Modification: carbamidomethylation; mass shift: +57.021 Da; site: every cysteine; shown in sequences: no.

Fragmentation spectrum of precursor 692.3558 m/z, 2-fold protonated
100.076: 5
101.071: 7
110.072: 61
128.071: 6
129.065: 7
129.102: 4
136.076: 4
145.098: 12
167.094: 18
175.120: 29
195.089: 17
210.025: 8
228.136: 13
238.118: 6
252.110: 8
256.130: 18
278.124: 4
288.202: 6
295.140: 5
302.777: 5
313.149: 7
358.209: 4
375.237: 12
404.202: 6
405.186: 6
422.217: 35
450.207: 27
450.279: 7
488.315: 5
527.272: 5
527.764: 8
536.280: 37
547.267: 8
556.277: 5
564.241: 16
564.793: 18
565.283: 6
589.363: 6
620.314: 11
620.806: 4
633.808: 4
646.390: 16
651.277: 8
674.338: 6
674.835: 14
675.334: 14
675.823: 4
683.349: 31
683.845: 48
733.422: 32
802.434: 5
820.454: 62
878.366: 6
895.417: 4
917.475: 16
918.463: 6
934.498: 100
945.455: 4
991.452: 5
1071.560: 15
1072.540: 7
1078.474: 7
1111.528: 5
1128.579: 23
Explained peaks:
175.120	y1 +R
288.202	y2 +I
375.237	y3 +S
488.315	y4 +L
589.363	y5 +T
646.390	y6 +G
733.422	y7 +S
820.454	y8 +S
934.498	y9 +N
1071.560	y10 +H
536.280	y10^2
1128.579	y11 +G
564.793	y11^2
128.071	b1 +[Formyl]-V
256.130	b2 +Q
313.149	b3 +G
450.207	b4 +H
651.277	b6 +NS
358.209	y3-17
802.434	y8-18
917.475	y9-17
527.272	y10-18^2
527.764	y10-17^2
556.277	y11-17^2
620.314	y12-17^2
238.118	b2-18
295.140	b3-18
878.366	b9-18
991.452	b10-18
1078.474	b11-18
100.076	a1
228.136	a2
422.217	a4
683.349	parent-18^2
683.845	parent-17^2
167.094	int. GH-28
195.089	int. GH
252.110	int. HN
101.071	Imm-Q
110.072	Imm-H
Proposed sequence: [Formyl]-VQGHNSSGTLSIR
Assignment confidence: high, 90%
Modifications: formylation on the N-terminus
Formula: C56H94N20O21
Calculated mass: 1382.6902 Da
Observed mass: 1382.697 Da

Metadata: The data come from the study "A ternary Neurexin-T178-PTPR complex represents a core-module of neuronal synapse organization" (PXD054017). Species listed for the study: Mus musculus and Rattus norvegicus. Multi-epitope affinity purifications with many antibodies against synaptic proteins, using solubilized mouse brain membranes, were analysed by label-free MS to map trans-synaptic protein networks; IgG and target-knockout APs serve as negative controls. Knockdown of the tetraspanin T178B in cultured neurons tested its role in the Neurexin-T178-PTPR core module. Enzyme used for proteolysis: trypsin. Fragmentation method: HCD.